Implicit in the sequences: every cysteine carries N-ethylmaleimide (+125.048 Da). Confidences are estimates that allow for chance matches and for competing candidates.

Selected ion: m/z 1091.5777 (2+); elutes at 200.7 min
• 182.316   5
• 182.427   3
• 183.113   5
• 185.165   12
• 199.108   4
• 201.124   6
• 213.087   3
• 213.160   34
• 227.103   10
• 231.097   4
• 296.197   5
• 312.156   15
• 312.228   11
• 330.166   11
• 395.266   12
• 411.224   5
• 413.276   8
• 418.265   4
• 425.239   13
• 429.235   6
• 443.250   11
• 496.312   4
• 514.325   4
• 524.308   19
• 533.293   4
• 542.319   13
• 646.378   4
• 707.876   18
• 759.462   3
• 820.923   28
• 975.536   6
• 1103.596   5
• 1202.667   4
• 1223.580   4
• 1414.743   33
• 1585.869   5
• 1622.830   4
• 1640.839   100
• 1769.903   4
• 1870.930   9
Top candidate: VIVTEPEPDVQSELLN(+0.98)SLAK (confidence 0.99)
Modified residues: deamidation on N16; Intensity explained: 88%; Bond coverage: 12 of 19; Source protein: FI07923p (Karybeta3, Q9VN44); Location: 757-776; Species: Drosophila melanogaster; Precursor neutral mass: 2181.141 Da
Fragment assignments: 1640.839 -> y15; 213.160 -> b2; 1414.743 -> y13; 820.923 -> y15²⁺; 524.308 -> b5-H2O; 707.876 -> y13²⁺; 312.156 -> PDV internal; 542.319 -> b5; 395.266 -> b4-H2O; 185.165 -> a2; 312.228 -> b3; 330.166 -> VTE internal; 443.250 -> IVTE internal; 227.103 -> EP internal; 1870.930 -> y17; 413.276 -> b4; 429.235 -> LLN(+0.98)S internal; 975.536 -> y9; 201.124 -> y2-NH3; 1103.596 -> y10; 514.325 -> a5; 1202.667 -> y11; 418.265 -> y4; 231.097 -> TE internal; 199.108 -> EP-CO internal; 646.378 -> y6; 1622.830 -> y15-H2O; 533.293 -> y5; 213.087 -> PD internal; 759.462 -> y7

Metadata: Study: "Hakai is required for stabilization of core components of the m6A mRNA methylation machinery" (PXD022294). Species: Drosophila melanogaster. For digestion, trypsin was used. Acquisition details: instrument Q Exactive Plus, fragmentation HCD.